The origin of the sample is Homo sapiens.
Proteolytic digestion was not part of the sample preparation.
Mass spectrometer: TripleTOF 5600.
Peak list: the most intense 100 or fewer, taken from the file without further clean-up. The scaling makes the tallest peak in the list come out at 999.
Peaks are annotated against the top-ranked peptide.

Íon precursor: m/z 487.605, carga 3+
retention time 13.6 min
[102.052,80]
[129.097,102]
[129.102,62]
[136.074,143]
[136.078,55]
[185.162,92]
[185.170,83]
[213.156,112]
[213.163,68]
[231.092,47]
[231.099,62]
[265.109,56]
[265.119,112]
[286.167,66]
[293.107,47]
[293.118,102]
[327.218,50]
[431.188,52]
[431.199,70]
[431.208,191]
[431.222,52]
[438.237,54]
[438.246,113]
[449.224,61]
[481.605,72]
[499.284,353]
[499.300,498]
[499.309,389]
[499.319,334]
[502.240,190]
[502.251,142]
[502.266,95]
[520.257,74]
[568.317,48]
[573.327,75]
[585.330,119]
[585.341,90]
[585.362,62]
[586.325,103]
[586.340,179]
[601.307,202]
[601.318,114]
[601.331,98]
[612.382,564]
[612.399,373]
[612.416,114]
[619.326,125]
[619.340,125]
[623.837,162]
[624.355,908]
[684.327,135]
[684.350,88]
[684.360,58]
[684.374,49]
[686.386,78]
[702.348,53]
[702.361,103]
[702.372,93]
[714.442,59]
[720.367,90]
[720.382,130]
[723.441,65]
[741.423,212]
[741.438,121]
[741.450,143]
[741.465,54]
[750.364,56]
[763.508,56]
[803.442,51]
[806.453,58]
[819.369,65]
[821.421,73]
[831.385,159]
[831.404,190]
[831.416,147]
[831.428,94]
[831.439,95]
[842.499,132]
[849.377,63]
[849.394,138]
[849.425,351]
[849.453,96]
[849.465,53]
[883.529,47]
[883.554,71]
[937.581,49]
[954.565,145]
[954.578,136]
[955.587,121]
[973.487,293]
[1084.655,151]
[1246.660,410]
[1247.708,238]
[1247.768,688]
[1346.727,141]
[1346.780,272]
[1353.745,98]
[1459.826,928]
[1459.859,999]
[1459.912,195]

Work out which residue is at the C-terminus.
Alanine, A.

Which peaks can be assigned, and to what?
102.05  a1
136.07  immonium Y
265.12  a2
286.17  y3
293.12  b2
327.22  int(RAV)
431.21  b3-18
449.22  b3
481.61  precursor-18^3
499.30  y5
502.24  b4-18
520.26  b4
601.31  b5-18
612.38  y6
619.33  b5
686.39  b12^2
702.36  b6-18
720.37  b6
723.44  y7-18
741.42  y7
821.42  a7
831.40  b7-18
842.50  y8
849.43  b7
1353.75  b12-18

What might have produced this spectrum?
EYRAVTELGRPVA
How sure: very strong
Competing matches: none

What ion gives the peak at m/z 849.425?
Peak m/z 849.425 -> b7: the first 7 residues (EYRAVTE), charge 1+.

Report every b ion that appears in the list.
b2, b3, b4, b5, b6, b7 and b12.